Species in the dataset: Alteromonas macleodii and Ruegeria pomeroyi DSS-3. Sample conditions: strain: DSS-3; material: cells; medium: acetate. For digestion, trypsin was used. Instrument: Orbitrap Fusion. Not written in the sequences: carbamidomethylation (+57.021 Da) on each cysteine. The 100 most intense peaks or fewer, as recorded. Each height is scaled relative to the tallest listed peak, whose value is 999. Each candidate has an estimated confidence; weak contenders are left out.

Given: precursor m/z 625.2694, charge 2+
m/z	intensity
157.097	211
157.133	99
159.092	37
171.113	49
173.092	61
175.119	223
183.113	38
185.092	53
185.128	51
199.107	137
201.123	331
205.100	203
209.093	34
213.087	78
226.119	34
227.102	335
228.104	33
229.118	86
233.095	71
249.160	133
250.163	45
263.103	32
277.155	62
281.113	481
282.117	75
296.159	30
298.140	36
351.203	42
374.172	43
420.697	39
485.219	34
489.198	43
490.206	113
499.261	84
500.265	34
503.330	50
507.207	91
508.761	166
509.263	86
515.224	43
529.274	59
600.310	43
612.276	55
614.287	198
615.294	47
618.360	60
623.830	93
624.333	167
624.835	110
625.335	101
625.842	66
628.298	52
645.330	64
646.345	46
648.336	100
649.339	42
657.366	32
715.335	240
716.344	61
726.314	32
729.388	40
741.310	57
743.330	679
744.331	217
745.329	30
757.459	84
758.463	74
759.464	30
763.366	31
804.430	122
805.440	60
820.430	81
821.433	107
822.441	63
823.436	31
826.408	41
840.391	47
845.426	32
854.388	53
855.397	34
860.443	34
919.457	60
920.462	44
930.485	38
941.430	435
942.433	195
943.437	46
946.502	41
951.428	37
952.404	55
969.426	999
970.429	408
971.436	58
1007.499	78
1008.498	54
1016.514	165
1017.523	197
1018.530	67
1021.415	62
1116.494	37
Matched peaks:
  281.113 y2 +FD
  507.207 y4 +PE
  1021.415 y8
  229.118 b2 +DL
  499.261 b4 +NR
  614.287 b5 +D
  743.330 b6 +E
  840.391 b7 +P
  420.697 b7^2
  969.426 b8 +E
  485.219 b8^2
  1116.494 b9 +F
  263.103 y2-H2O
  489.198 y4-H2O
  952.404 b8-NH3
  201.123 a2
  715.335 a6
  941.430 a8
  374.172 internal-PEF
  515.224 internal-NRDE
  282.117 y2 13C
  500.265 b4 13C
  615.294 b5 13C
  716.344 a6 13C
  744.331 b6 13C
  745.329 b6 13C2
  942.433 a8 13C
  943.437 a8 13C2
  970.429 b8 13C
  971.436 b8 13C2
Top hit: DLNRDEPEFD
Posterior probability: 99%
Other candidates: nothing close
Explained intensity: 49%; Bond coverage: 7 of 9; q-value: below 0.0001; From protein: Heparinase II/III-like C-terminal domain-containing protein (SPO3375, Q5LN37); Position in protein: 564-573; Organism: Ruegeria pomeroyi; Precursor neutral mass: 1248.524 Da; Order not shown by the fragments: D1-L2, N3-R4